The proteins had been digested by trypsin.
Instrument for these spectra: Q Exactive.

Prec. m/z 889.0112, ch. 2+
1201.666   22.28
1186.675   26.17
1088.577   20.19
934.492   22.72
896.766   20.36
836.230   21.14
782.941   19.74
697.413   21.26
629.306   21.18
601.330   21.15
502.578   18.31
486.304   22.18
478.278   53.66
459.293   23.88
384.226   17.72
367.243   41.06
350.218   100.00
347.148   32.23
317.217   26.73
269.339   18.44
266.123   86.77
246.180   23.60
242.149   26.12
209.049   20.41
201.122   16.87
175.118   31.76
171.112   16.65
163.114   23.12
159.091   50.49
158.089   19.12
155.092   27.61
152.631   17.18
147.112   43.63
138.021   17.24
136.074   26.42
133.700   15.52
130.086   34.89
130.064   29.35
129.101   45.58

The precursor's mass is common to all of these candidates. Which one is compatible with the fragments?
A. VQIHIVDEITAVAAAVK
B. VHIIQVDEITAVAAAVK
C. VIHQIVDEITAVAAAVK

Chosen: C (VIHQIVDEITAVAAAVK). Counting the matched b and y ions gives 7 for A, 7 for B and 9 for C.

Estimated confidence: near certain, 99%
Interpreted peaks: {"y1-18": 129.101, "y1-17": 130.086, "y1": 147.112, "AVA internal": 242.149, "y2": 246.180, "y3": 317.217, "b3": 350.218, "y5": 459.293, "b4": 478.278, "b11-18(2+)": 601.330, "y15(2+)": 782.941, "b8": 934.492, "y12": 1186.675, "b11-18": 1201.666}